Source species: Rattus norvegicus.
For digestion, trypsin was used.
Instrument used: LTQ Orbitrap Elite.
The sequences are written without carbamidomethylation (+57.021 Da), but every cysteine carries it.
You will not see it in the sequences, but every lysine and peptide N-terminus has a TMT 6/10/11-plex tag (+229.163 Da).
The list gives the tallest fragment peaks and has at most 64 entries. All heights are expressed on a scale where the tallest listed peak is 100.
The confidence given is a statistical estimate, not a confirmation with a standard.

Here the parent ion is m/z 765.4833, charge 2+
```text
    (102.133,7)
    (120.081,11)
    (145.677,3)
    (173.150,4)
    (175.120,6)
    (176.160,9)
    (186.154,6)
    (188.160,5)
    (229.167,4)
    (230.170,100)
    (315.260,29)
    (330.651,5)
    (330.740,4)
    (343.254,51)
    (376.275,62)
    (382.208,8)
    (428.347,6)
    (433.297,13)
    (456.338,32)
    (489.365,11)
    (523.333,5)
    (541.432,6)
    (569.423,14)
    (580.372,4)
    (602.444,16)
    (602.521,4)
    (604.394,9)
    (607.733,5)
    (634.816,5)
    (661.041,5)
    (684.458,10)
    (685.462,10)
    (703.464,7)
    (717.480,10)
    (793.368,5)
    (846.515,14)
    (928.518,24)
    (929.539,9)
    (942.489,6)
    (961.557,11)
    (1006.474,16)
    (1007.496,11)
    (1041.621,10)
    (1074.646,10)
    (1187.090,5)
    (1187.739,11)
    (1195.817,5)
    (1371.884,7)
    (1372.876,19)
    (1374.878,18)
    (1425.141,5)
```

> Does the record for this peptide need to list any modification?
No, there is none to report.

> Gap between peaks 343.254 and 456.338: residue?
The distance between the peaks is 113.084, which fits the residue mass of leucine or isoleucine (L/I), 113.084.

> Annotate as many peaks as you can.
230.170: cleaved tag | 315.260: a1 | 343.254: b1 | 376.275: y1 | 428.347: a2 | 456.338: b2 | 489.365: y2 | 541.432: a3 | 569.423: b3 | 602.444: y3 | 684.458: b4 | 717.480: y4 | 846.515: y5 | 928.518: b6 | 1041.621: b7

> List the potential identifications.
LLLDEDLIK (99%)